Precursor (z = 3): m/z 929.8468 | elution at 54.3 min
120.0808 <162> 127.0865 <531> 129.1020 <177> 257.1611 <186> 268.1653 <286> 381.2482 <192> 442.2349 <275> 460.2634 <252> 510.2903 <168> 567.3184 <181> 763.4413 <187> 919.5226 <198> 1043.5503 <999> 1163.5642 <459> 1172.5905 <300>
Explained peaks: 127.09 a1, 129.10 y1-18, 268.17 b2, 381.25 b3, 510.29 b4, 567.32 b5, 763.44 b7, 919.52 b9, 1043.55 y9, 1172.59 y10
First choice: [Carbamidomethyl]-PLLEGPVGVEDLILLEPLDEESLIK
How sure: 0.40
Close rivals: none of these [0.60]
Precursor neutral mass: 2786.519 Da

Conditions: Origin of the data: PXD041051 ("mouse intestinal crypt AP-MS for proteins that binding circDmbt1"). Material from Mus musculus was analysed. Biotin-coupled circDmbt1 or control RNA probe bound to avidin magnetic beads, incubated with intestinal crypt protein extract; bound proteins eluted, silver stained and analysed by LC-MS/MS on a Q Exactive. Sample details: material: intestinal crypt protein extract; treatment: control RNA probe pull-down; extract: biotin RNA probe pull-down eluate. Protease used: trypsin. How were the spectra acquired? On Q Exactive, using HCD.